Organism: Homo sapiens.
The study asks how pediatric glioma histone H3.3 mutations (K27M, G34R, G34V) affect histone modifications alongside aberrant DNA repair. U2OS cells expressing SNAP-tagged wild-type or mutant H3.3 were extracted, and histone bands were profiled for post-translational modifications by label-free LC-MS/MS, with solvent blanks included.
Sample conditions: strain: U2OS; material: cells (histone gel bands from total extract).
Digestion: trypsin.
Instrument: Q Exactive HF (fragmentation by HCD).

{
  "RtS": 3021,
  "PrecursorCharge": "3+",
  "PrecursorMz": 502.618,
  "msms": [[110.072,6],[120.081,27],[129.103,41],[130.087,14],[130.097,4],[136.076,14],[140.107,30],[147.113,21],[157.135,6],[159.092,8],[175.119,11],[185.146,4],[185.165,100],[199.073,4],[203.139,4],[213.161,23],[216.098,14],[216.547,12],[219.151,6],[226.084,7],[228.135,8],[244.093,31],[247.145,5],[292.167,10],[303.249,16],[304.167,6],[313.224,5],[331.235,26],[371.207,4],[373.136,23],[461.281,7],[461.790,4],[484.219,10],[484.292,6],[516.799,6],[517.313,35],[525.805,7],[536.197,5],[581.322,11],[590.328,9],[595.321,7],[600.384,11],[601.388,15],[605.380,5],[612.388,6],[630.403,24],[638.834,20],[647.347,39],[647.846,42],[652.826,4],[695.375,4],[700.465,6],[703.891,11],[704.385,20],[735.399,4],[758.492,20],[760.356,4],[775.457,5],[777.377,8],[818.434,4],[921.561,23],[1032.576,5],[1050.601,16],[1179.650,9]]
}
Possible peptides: {"VINEEYKIWK[+56.0262]K": 0.90}
Modifications: propionylation on K10 | Calculated mass: 1504.8290 Da | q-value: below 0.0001
Ions assigned:
129.103  y1-H2O
130.087  y1-NH3
136.076  Y immonium
147.113  y1
159.092  W immonium
185.165  a2
213.161  b2
216.098  internal NE-CO
226.084  internal NE-H2O
228.135  internal IN
244.093  internal NE
292.167  internal YK
313.224  y2-H2O
331.235  y2
371.207  internal WK[+56.0262]
373.136  internal NEE
461.281  y6(2+)
484.292  internal IWK[+56.0262]
516.799  y7-H2O(2+)
517.313  y3
525.805  y7(2+)
536.197  internal NEEY
581.322  y8-H2O(2+)
590.328  y8(2+)
612.388  y4-H2O
630.403  y4
638.834  y9-NH3(2+)
647.347  y9(2+)
647.846  y9(2+) iso1
695.375  y10-NH3(2+)
703.891  y10(2+)
758.492  y5
921.561  y6
1050.601  y7
1179.650  y8